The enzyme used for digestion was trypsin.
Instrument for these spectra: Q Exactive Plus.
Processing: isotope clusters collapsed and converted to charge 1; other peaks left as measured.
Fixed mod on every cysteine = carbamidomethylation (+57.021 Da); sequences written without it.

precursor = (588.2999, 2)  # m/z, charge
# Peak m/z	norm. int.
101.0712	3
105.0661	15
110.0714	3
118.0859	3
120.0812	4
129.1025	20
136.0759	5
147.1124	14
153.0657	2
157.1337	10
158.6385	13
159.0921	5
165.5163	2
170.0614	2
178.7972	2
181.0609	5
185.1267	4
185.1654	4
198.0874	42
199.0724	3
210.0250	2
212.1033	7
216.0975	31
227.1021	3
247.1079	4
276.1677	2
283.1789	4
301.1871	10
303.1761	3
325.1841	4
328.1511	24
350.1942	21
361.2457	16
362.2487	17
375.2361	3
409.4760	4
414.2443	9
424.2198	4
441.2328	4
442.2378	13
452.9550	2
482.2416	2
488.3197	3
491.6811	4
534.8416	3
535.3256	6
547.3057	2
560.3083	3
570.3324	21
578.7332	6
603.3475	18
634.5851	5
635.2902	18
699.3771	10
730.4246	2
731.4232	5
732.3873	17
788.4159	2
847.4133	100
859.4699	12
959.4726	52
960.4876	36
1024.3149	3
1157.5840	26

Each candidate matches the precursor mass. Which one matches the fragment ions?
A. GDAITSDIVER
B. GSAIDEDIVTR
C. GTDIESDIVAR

B = GSAIDEDIVTR.

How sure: firm, 99%
Fragment ions: 198.0874 b3-H2O, 216.0975 b3, 276.1677 y2, 375.2361 y3, 424.2198 y7++, 488.3197 y4, 603.3475 y5, 732.3873 y6, 847.4133 y7, 960.4876 y8